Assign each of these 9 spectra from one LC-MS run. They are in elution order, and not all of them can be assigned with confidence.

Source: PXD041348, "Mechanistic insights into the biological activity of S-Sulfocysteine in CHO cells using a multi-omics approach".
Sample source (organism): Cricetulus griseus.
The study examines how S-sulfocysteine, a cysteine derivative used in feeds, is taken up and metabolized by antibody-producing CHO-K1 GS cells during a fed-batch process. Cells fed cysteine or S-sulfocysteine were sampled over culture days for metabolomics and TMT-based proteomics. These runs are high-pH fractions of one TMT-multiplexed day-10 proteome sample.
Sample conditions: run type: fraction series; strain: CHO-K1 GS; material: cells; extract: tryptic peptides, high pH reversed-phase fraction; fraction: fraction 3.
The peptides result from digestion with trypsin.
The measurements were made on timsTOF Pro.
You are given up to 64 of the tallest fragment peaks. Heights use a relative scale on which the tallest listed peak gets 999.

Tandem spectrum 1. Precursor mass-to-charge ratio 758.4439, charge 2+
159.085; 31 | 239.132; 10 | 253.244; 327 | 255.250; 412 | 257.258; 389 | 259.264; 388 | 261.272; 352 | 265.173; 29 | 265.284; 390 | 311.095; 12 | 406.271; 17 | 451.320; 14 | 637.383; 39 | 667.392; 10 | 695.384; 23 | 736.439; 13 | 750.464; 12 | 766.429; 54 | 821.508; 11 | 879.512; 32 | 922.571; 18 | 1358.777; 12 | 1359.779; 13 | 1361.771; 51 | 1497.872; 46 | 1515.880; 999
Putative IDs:
  [TMTpro]-TSTTALGEK[TMTpro] 90%
Annotation: y1 (451.320), y3 (637.383), y4 (750.464), y5 (821.508), b4 (695.384), b5 (766.429), b6 (879.512), a4 (667.392), p (1515.880)

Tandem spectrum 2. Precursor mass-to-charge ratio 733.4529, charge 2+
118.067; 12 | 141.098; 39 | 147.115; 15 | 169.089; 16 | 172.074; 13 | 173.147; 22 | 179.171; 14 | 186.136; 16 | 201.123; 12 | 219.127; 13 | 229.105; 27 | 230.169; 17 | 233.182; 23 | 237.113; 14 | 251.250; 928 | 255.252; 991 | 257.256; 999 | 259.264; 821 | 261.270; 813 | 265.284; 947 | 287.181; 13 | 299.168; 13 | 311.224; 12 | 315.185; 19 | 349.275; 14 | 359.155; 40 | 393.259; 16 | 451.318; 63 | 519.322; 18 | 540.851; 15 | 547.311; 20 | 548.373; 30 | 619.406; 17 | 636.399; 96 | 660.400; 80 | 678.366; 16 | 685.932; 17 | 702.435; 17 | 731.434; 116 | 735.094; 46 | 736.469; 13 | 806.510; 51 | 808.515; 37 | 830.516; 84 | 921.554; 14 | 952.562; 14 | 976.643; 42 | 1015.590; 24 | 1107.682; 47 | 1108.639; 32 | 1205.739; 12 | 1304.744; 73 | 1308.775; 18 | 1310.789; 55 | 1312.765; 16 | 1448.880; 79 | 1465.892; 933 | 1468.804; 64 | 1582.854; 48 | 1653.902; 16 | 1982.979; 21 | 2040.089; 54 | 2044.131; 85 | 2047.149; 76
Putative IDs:
  [TMTpro]-GGQLAVGQK[TMTpro] 85%
  another sequence or form 15%
Annotation: y1 (451.318), y3 (636.399), y5 (806.510), b3 (547.311), b4 (660.400), b5 (731.434), b6 (830.516), b8 (1015.590), a3 (519.322), p (1465.892)

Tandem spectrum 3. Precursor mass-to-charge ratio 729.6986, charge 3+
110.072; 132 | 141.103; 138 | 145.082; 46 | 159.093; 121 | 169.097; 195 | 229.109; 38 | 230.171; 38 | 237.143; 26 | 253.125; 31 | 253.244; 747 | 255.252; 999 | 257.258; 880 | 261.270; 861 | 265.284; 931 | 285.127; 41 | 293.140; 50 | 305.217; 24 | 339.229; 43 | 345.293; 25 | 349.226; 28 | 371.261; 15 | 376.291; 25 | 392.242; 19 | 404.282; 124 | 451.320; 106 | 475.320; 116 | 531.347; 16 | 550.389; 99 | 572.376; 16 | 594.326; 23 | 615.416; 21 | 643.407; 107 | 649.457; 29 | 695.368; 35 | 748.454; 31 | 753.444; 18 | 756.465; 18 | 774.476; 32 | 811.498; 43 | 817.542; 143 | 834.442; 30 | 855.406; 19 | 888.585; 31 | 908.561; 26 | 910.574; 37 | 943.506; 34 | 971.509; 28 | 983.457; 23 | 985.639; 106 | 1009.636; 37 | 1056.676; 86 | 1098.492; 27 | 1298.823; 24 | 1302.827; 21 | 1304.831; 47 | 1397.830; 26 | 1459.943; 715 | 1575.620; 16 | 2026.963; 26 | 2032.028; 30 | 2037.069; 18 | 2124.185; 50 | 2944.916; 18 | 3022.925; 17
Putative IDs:
  [TMTpro]-SMATC[Carbamidomethyl]GADWESHVK[TMTpro] 90%
Annotation: y1 (451.320), y2 (550.389), y4 (774.476), b1 (392.242), b3 (594.326), b4 (695.368), b5 (855.406), b7 (983.457), b8 (1098.492), y4-H2O (756.465), Imm-H (110.072), Imm-W (159.093), intact tag (305.217)
Another precursor seems to contribute: [TMTpro]-VAPAPAVVK[TMTpro], 2+, precursor 730.48. Ions: b2 (475.320), b3 (572.376), b4 (643.407), y3 (649.457), b6 (811.498), y5 (817.542), y6 (888.585), b7 (910.574), y7 (985.639), b8 (1009.636), y8 (1056.676)

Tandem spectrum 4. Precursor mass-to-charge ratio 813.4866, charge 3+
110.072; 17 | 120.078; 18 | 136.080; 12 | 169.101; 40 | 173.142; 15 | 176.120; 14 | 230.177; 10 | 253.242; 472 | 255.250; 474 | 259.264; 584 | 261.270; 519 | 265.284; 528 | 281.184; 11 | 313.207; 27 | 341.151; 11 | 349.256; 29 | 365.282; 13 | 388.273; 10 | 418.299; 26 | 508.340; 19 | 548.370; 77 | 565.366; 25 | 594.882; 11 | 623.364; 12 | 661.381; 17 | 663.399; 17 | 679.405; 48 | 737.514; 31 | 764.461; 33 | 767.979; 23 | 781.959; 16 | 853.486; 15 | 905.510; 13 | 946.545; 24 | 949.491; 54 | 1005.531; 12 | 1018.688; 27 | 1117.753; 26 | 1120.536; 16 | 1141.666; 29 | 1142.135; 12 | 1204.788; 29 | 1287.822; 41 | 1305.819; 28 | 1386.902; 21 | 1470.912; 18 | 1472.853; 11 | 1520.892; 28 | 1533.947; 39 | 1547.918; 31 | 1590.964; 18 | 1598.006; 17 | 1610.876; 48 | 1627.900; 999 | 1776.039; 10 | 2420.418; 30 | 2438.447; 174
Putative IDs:
  [TMTpro]-K[TMTpro]PALVSTVEGGQDPK[TMTpro] 90%
Annotation: y2 (548.370), y3 (663.399), b1 (737.514), b4 (1018.688), b5 (1117.753), b6 (1204.788), b7 (1305.819), b9 (1533.947), b10 (1590.964), b12 (1776.039), b7-H2O (1287.822), b8-H2O (1386.902), p (2438.447)

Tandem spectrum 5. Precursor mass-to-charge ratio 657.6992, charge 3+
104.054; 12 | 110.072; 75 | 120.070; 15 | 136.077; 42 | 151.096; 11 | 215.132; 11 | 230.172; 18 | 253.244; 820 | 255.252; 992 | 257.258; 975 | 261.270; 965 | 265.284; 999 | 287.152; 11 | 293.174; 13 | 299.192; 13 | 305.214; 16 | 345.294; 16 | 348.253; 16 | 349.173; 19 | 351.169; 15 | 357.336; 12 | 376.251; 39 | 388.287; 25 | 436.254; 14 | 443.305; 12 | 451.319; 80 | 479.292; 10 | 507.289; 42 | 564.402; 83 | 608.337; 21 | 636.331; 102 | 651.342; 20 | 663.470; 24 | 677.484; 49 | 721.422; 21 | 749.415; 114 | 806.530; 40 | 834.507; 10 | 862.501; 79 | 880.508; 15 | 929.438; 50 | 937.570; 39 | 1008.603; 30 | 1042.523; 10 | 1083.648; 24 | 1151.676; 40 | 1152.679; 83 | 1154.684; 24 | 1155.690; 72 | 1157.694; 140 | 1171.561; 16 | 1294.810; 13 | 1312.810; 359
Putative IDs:
  [TMTpro]-MTNYDIEHVIK[TMTpro] 90%
Annotation: y1 (451.319), y2 (564.402), y3 (663.470), y7 (1157.694), b1 (436.254), b3 (651.342), b5 (929.438), b6 (1042.523), b7 (1171.561), Imm-M (104.054), Imm-H (110.072), Imm-Y (136.077), intact tag (305.214)

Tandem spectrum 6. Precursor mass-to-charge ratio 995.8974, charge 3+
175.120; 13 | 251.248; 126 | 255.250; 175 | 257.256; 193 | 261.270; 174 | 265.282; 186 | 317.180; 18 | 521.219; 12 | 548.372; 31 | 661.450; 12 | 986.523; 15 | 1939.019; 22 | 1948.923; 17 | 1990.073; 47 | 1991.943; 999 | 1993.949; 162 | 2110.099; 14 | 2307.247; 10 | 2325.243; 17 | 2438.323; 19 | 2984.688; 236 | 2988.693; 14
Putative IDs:
  [TMTpro]-DQQK[TMTpro]DTEVEGLSATTLLPK[TMTpro] 60%
  another sequence or form 40%
Annotation: y2 (548.372), y3 (661.450), b12 (1939.019), b16 (2325.243), b17 (2438.323), b16-H2O (2307.247)

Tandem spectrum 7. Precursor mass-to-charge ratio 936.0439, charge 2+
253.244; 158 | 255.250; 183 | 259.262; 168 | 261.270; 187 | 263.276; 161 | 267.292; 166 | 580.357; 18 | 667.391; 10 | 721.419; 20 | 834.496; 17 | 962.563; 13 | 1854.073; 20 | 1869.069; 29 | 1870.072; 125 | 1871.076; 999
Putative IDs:
  [TMTpro]-TMAILQIESEK[TMTpro] 90%
Annotation: y2 (580.357), y3 (667.391), b4 (721.419), b5 (834.496), b6 (962.563), p (1871.076)

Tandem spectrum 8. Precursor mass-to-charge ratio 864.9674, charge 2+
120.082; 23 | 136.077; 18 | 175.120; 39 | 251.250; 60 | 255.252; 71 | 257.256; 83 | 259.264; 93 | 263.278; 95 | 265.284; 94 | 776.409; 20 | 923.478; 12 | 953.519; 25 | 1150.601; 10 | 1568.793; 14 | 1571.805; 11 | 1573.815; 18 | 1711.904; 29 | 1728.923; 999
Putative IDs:
  [TMTpro]-ELNDFINYLQR 90%
Annotation: y1 (175.120), y7 (953.519), b4 (776.409), b5 (923.478), b7 (1150.601), p (1728.923), Imm-F (120.082), Imm-Y (136.077)

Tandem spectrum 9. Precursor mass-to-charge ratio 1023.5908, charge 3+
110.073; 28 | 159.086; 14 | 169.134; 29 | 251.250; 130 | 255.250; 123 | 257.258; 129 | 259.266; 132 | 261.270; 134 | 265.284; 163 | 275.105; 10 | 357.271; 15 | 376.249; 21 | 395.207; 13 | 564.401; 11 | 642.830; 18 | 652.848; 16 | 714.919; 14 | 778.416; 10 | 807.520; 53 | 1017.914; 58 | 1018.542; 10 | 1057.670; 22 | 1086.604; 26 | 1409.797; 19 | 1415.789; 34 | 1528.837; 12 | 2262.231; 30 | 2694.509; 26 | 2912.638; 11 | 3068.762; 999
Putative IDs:
  [TMTpro]-APVNTGELTDLLIQQNHIGSVIK[TMTpro] 90%
Annotation: y2 (564.401), y5 (807.520), y7 (1057.670), b1 (376.249), b8 (1086.604), b12 (1528.837), b18 (2262.231), y10-H2O (1409.797), p-NH3^3 (1017.914), Imm-H (110.073)